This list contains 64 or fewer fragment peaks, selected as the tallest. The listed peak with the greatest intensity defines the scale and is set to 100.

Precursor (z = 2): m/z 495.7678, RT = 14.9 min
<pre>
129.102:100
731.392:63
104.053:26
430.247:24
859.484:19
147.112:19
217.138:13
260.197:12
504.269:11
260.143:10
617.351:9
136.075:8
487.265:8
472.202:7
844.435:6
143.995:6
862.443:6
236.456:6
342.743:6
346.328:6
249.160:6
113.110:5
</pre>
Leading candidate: MKNLDELK - confident
Modified residues: none; Calculated mass: 989.5216 Da; Bond coverage: 6 of 7; Protein's organism: Eubacterium maltosivorans; Measured neutral mass: 989.521 Da; Order not shown by the fragments: D5-E6
Peak labels: y1 (147.11); y2 (260.20); y4 (504.27); y5 (617.35); y6 (731.39); y7 (859.48); y7 2+ (430.25); b2 (260.14); b4 (487.27); b7 (844.44); y1-H2O (129.10); int(NLDE) (472.20); M immonium (104.05)

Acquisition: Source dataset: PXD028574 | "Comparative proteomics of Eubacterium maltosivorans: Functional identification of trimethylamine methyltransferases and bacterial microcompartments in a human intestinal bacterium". The sample derives from Eubacterium maltosivorans. Cell pellets were sonicated, reduced (DTT), denatured (urea), alkylated (acrylamide), cleaned up by PAC on speedbeads, trypsin-digested overnight; peptides analysed by nanoLC-MS/MS on an Orbitrap Exploris 480. Sample conditions: material: cells; medium: basal medium with 2.5 g/L peptone and 2.5 g/L yeast extract; treatment: carnitine; dose: 20 mM; time: late exponential phase. Digestion of the proteins employed trypsin. Instrument and fragmentation method: Orbitrap Exploris 480, HCD.